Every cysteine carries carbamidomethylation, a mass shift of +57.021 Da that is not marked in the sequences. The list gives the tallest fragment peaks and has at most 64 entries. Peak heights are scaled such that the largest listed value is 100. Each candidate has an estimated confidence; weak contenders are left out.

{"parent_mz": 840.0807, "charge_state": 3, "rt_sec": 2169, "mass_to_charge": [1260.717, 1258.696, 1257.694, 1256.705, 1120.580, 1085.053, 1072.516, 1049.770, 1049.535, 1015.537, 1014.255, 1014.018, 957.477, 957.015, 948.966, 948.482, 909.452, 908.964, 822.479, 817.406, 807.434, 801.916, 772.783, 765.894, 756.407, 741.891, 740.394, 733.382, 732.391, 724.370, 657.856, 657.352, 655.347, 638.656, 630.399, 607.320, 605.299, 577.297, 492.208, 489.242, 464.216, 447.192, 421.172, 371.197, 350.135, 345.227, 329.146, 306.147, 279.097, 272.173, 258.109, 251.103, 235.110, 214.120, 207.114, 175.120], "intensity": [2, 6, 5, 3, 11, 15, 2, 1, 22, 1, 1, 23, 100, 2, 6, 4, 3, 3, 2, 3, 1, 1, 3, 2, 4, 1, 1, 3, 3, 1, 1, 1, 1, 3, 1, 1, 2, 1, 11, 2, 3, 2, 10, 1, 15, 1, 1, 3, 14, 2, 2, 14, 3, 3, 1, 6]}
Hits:
  DYAAALPSQASEVSQASQPAGGTRR	fairly high
PTMs: none
Elemental formula: C104H168N34O39
Calculated monoisotopic mass: 2517.2208 Da
Precursor mass error: -0.2 ppm
Matched intensity: 80%
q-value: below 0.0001
Species: Frankia alni
Order not fixed by the main ion series: D1-Y2, S8-A10, S11-E12, V13-R24
Assignments: 175.120 [y1] | 207.114 [YA-CO internal] | 214.120 [AAA internal] | 235.110 [YA internal] | 251.103 [a2] | 279.097 [b2] | 306.147 [YAA internal] | 350.135 [b3] | 421.172 [b4] | 464.216 [a5] | 492.208 [b5] | 577.297 [a6] | 605.299 [b6] | 657.856 [y13^2] | 765.894 [y15^2] | 908.964 [y18^2] | 948.482 [y19-H2O^2] | 948.966 [y19-NH3^2] | 957.477 [y19^2] | 1014.018 [y20^2] | 1049.535 [y21^2] | 1085.053 [y22^2] | 1120.580 [y23^2]

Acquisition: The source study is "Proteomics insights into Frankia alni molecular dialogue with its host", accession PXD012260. The origin of the sample is Frankia alni ACN14a. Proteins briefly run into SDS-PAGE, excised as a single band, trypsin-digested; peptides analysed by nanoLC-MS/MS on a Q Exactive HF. Sample conditions: strain: ACN14a. Proteolytic enzyme: trypsin.